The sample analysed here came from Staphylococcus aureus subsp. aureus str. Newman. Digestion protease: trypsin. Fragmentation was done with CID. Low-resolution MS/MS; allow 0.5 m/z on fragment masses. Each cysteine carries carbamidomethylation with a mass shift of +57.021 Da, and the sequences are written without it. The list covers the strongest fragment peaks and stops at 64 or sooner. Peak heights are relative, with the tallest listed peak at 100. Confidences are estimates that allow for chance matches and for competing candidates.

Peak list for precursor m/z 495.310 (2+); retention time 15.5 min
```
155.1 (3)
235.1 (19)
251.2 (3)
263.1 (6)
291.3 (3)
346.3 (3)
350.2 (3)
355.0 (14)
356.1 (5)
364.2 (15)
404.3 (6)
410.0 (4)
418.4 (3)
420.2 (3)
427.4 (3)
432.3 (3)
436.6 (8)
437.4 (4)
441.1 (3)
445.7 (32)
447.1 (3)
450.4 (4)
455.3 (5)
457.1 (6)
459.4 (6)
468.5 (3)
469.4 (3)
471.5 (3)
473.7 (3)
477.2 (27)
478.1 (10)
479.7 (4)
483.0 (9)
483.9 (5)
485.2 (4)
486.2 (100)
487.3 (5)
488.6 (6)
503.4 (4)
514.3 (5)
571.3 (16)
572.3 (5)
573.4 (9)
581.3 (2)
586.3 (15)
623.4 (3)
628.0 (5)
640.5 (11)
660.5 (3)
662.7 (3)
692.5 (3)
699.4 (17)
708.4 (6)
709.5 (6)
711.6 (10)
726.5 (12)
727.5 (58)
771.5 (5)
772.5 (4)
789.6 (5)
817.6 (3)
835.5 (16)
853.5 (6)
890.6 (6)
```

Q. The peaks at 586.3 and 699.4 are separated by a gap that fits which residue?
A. Delta = 113.1; match: leucine or isoleucine (L/I) (residue mass 113.1).

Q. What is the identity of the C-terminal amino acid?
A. It is lysine (K).

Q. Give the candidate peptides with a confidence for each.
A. VYSHVLK[Label:13C(6)15N(2)]K[Label:13C(6)15N(2)] (confidence 99%)

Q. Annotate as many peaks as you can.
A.
- 155.1: y1+
- 235.1: a2+
- 263.1: b2+
- 291.3: y2+
- 350.2: b3+
- 364.2: y6++
- 404.3: y3+
- 445.7: y7++
- 486.2: precursor-H2O++
- 503.4: y4+
- 586.3: b5+
- 623.4: y5-NH3+
- 640.5: y5+
- 699.4: b6+
- 709.5: y6-H2O+
- 727.5: y6+
- 817.6: b7-H2O+
- 835.5: b7+
- 890.6: y7+

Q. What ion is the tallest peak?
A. m/z 486.2 = precursor-H2O++; the whole peptide after loss of water.

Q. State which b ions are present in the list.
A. b2, b3, b5, b6 and b7.

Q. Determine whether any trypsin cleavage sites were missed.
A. No, none.

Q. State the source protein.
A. CTP synthase (pyrG, A6QIX1), residues 94 to 101.